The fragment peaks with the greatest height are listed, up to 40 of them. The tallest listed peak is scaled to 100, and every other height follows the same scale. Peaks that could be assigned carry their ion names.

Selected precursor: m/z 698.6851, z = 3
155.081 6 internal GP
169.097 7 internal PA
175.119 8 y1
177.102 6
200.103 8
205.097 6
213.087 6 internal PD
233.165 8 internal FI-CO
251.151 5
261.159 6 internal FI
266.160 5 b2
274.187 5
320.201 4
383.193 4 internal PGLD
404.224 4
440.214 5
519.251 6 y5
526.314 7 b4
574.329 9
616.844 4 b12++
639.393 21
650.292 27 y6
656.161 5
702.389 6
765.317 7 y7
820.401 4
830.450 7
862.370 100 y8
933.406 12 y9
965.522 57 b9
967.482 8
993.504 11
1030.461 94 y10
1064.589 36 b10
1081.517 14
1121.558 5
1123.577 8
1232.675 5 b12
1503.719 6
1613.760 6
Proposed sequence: KHFIGPGLDVPAPDMGTGER
How sure: very high
Error: -1.4 ppm | Share of listed intensity explained: 73% | Protein: Glutamate dehydrogenase (NEMVEDRAFT_v1g243194, A7S6F3) | Neutral mass: 2093.033 Da | Residues the ladder does not order: K1-H2, F3-I4, G5-D9, G16-E19

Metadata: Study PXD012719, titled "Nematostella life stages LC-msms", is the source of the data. Sample: Nematostella vectensis. Protease: trypsin. Acquisition instrument: Q Exactive. Processing: isotope clusters collapsed and converted to charge 1; other peaks left as measured.